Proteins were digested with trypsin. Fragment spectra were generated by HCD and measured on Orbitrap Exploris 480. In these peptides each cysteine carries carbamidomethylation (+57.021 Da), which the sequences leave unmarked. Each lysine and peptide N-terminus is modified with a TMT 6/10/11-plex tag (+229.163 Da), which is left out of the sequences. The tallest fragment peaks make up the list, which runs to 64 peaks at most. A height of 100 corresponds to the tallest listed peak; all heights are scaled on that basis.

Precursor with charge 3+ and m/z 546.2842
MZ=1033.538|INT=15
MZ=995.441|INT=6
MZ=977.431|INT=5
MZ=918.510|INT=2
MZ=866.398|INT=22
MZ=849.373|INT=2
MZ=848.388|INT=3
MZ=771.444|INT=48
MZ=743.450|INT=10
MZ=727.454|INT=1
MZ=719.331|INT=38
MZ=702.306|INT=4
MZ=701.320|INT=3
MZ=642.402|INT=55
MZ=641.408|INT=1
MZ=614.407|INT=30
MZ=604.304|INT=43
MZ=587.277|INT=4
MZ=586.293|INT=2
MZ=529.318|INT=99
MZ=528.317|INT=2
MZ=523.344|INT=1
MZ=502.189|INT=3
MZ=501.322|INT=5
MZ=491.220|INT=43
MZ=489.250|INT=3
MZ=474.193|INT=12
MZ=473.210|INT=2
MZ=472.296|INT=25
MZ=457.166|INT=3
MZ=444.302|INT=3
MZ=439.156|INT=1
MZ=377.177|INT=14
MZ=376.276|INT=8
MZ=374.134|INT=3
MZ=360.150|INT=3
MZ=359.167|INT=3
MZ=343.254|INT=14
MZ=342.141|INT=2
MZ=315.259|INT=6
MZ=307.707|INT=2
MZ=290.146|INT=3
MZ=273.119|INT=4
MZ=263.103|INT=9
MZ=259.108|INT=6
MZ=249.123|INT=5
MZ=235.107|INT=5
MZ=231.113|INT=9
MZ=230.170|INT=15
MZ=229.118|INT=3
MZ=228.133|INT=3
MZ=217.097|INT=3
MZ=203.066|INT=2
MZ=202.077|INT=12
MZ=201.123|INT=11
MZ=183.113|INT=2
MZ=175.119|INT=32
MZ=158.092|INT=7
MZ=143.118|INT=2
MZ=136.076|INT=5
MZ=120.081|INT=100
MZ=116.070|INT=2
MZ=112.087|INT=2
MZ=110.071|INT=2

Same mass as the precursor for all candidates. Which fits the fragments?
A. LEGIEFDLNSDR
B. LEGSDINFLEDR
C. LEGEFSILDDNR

Best fit: A
How many b and y ions does each candidate match? 15 for A, 5 for B and 4 for C.

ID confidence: 0.99
Interpreted peaks: 112.087 R-NH3 immonium, 120.081 F immonium, 158.092 y1-NH3, 175.119 y1, 201.123 DL-CO internal, 203.066 SD internal, 228.133 LN internal, 229.118 DL internal, 230.170 tag ion, 235.107 FD-CO internal, 263.103 FD internal, 273.119 y2-NH3, 290.146 y2, 315.259 a1, 343.254 b1, 359.167 y3-H2O, 360.150 y3-NH3, 377.177 y3, 444.302 a2, 472.296 b2, 473.210 y4-H2O, 474.193 y4-NH3, 491.220 y4, 501.322 a3, 529.318 b3, 586.293 y5-H2O, 587.277 y5-NH3, 604.304 y5, 614.407 a4, 642.402 b4, 701.320 y6-H2O, 702.306 y6-NH3, 719.331 y6, 743.450 a5, 771.444 b5, 848.388 y7-H2O, 849.373 y7-NH3, 866.398 y7, 918.510 b6, 977.431 y8-H2O, 995.441 y8, 1033.538 b7